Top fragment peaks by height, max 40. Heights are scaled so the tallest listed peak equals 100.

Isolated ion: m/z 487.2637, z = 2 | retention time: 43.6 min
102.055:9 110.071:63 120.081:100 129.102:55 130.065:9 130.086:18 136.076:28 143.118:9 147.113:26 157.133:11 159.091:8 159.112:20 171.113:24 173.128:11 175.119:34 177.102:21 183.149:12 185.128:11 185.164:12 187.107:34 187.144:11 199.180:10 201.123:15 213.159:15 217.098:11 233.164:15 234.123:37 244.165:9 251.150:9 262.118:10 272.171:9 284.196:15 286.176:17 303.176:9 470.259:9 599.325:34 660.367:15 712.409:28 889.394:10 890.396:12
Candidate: NFLSSHLR
Conf.: 0.45
Measured neutral mass: 972.513 Da
Peak labels: y1 at 175.119, y5 at 599.325, y6 at 712.409, b2 at 262.118, a2 at 234.123, imm. H at 110.071, imm. F at 120.081

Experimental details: The material is from Drosophila melanogaster. Protease: trypsin. Note that the data were acquired on Q Exactive with HCD fragmentation.